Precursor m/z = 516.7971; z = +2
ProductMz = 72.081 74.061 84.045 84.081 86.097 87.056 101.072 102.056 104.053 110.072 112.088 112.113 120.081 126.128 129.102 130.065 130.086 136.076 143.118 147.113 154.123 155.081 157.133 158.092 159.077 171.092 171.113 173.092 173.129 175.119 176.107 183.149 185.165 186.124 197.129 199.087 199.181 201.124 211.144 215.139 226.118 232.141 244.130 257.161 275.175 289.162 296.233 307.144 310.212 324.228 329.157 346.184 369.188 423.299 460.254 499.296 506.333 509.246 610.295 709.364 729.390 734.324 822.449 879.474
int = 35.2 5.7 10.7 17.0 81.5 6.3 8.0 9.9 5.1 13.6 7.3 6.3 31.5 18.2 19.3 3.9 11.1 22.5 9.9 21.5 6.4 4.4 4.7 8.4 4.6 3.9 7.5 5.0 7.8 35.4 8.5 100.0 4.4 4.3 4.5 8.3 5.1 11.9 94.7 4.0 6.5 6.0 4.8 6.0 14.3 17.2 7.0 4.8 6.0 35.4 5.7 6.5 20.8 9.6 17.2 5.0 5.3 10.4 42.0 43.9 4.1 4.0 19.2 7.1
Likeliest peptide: LPLAK[Carboxymethyl]YGGR
P(correct): 0.65
Other candidates: none in contention
Marked peaks: Imm-L/I 86.10, Imm-R-NH3 112.09, Imm-Y 136.08, y1-NH3 158.09, y1 175.12, a2 183.15, b2 211.14, y2 232.14, y3 289.16, a3 296.23, b3 324.23, y8++ 460.25, y6 709.36, y7 822.45

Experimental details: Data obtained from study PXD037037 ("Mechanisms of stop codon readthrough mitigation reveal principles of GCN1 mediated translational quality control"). Species listed for the study: Caenorhabditis elegans and Homo sapiens. Peptides were produced with trypsin as the protease. Instrument and fragmentation method: Q Exactive HF, HCD.